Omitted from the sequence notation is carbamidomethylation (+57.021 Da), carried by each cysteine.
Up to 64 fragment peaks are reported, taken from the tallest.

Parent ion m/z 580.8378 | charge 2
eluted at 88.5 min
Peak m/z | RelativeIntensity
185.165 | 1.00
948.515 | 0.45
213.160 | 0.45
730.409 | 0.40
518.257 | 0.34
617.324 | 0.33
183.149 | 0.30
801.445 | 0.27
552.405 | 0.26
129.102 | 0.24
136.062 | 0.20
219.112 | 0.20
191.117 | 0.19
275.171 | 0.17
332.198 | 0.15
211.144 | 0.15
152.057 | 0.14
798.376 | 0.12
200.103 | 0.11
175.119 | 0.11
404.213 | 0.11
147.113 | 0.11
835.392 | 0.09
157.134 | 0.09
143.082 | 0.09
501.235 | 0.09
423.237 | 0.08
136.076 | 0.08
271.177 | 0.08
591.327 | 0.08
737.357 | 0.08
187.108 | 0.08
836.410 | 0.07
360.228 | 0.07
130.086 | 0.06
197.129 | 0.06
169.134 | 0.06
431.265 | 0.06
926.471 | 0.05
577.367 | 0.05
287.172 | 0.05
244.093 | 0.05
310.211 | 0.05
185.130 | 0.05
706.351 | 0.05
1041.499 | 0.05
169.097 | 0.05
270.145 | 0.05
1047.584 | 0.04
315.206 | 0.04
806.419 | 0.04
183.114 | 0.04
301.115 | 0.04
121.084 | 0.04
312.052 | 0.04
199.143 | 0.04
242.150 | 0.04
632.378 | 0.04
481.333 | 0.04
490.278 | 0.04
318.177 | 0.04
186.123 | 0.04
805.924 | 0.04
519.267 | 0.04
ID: LVFALVNEGAK
Assignment confidence: confident
Other candidates: n/a
Modifications: none | Calculated mass: 1159.6601 Da | Share of listed intensity explained: 59% | Bond coverage: 9 of 10 | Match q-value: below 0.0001 | From protein: Fused 3-hydroxybutyryl-CoA epimerase and delta(3)-cis-delta(2)-trans-enoyl-CoA isomerase and enoyl-CoA hydratase 3-hydroxyacyl-CoA dehydrogenase (fadB, Q1LM92) | Precursor neutral mass: 1159.661 Da
Annotation: 147.113 (y1), 275.171 (y3), 404.213 (y4), 518.257 (y5), 617.324 (y6), 730.409 (y7), 801.445 (y8), 948.515 (y9), 1047.584 (y10), 213.160 (b2), 360.228 (b3), 431.265 (b4), 129.102 (y1-H2O), 130.086 (y1-NH3), 501.235 (y5-NH3), 185.165 (a2), 191.117 (internal FA-CO), 219.112 (internal FA), 244.093 (internal NE), 301.115 (internal NEG), 332.198 (internal FAL)

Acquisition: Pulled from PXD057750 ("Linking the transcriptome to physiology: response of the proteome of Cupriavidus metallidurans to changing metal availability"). Origin (species): Cupriavidus metallidurans CH34. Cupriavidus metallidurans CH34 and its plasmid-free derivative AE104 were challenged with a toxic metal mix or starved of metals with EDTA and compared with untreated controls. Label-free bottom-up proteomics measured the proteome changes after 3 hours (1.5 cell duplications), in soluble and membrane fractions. Conditions of this sample: medium: Tris-buffered mineral salt medium with sodium gluconate. The protease used was trypsin. Measured on Orbitrap Exploris 480 (HCD).